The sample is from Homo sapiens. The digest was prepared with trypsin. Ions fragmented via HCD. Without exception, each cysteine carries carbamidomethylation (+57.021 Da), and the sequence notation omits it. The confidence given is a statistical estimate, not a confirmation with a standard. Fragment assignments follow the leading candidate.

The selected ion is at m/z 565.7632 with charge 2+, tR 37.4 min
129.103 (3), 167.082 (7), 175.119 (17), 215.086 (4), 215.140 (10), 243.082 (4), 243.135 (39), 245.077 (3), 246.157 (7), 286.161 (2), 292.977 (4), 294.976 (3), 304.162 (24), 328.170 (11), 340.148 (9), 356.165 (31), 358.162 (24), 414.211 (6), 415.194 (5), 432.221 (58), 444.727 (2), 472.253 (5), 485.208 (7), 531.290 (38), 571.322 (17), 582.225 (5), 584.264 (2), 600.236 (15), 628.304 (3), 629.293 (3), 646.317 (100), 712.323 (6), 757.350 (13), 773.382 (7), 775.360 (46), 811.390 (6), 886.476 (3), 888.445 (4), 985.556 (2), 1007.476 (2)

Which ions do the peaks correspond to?
175.12 → y1
304.16 → y2
432.22 → y3
531.29 → y4
646.32 → y5
775.36 → y6
888.45 → y7
444.73 → y7²⁺
243.08 → b2
356.17 → b3
485.21 → b4
600.24 → b5
414.21 → y3-H2O
415.19 → y3-NH3
628.30 → y5-H2O
629.29 → y5-NH3
757.35 → y6-H2O
582.23 → b5-H2O
215.09 → a2
328.17 → a3
215.14 → internal LE-CO
243.14 → internal LE
245.08 → internal ED
358.16 → internal LED

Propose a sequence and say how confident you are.
#1 [-17.0265]-QMLEDVQER, 99%

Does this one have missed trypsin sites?
Zero missed sites.

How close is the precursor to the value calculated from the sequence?
The error is +4.0 ppm, given a calculated m/z of 565.7610.

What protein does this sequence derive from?
Conserved oligomeric Golgi complex subunit 3 (COG3, Q96JB2), residues 455 to 463.